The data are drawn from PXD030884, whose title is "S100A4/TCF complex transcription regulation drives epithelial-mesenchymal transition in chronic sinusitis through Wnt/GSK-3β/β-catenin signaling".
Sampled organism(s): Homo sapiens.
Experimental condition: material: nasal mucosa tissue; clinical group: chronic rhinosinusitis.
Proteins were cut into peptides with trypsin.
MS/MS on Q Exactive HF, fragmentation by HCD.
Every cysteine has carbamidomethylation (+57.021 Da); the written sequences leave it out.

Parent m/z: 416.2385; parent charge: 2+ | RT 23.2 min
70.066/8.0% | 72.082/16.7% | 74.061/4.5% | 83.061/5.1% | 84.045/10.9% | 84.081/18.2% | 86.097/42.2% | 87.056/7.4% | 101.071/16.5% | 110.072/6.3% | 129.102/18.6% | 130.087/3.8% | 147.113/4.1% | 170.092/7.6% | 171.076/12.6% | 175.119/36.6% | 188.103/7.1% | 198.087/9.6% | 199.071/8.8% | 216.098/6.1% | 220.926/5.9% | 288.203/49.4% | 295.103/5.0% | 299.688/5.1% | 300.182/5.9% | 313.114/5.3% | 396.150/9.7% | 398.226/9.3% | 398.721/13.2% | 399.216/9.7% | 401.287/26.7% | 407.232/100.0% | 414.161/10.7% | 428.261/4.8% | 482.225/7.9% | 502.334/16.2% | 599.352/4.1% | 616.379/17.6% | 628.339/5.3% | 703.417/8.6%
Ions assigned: [(74.061, "immonium T"), (84.045, "immonium Q-NH3"), (86.097, "immonium L/I"), (87.056, "immonium N"), (101.071, "a1"), (175.119, "y1"), (188.103, "a2"), (198.087, "b2-H2O"), (199.071, "b2-NH3"), (216.098, "b2"), (288.203, "y2"), (299.688, "y5-H2O 2+"), (300.182, "y5-NH3 2+"), (313.114, "b3-NH3"), (401.287, "y3"), (407.232, "prec-H2O 2+"), (414.161, "b4-NH3"), (502.334, "y4"), (599.352, "y5-NH3"), (616.379, "y5"), (703.417, "y6")]
Putative peptide: QSNTILR (99%)
Elemental formula: C34H62N12O12
Calculated mass: 830.4610 Da
Mass error: +1.7 ppm
Explained intensity: 70%
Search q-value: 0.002
Protein's organism: Homo sapiens